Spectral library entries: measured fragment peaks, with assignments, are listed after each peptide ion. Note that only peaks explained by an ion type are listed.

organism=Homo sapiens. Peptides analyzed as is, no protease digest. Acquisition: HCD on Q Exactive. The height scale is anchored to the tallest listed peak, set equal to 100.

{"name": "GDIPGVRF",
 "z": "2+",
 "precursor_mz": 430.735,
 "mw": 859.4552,
 "ions": [[70.066, 10.2, "imm. P"], [72.081, 2.7, "imm. V"], [86.097, 100.0, "imm. L/I"], [120.081, 1.6, "imm. F"], [145.061, 1.2, "a2"], [155.082, 1.5, "internal-PG"], [173.056, 3.8, "b2"], [258.145, 2.6, "a3"], [286.140, 3.0, "b3"], [288.169, 53.9, "y5(2+)"], [322.187, 1.0, "y2"], [344.710, 1.7, "y6(2+)"], [410.252, 1.9, "internal-PGVR"], [421.256, 1.8, "y3"], [478.277, 14.4, "y4"], [558.304, 4.0, "y5-NH3"], [575.330, 84.3, "y5"], [688.416, 1.5, "y6"]]}
Conf.: very strong

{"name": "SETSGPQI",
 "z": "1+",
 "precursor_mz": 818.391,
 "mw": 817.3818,
 "ions": [[70.066, 8.4, "imm. P"], [86.097, 9.2, "imm. L/I"], [101.071, 16.9, "imm. Q"], [132.102, 1.7, "y1"], [155.081, 4.0, "internal-GP"], [217.082, 8.7, "b2"], [226.119, 33.0, "internal-PQ"], [242.150, 1.8, "y2-H2O"], [260.160, 4.4, "y2"], [283.140, 15.6, "internal-GPQ"], [318.129, 3.4, "b3"], [357.213, 100.0, "y3"], [370.173, 11.8, "internal-SGPQ"], [387.151, 1.9, "b4-H2O"], [396.224, 5.4, "y4-H2O"], [397.209, 4.5, "y4-NH3"], [414.234, 43.8, "y4"], [444.173, 9.0, "b5-H2O"], [462.183, 5.5, "b5"], [483.254, 5.7, "y5-H2O"], [501.266, 17.1, "y5"], [541.227, 3.8, "b6-H2O"], [584.304, 4.3, "y6-H2O"], [602.315, 17.4, "y6"], [669.285, 8.6, "b7-H2O"], [687.293, 7.2, "b7"], [800.379, 7.7, "parent-H2O"]]}
Conf.: very strong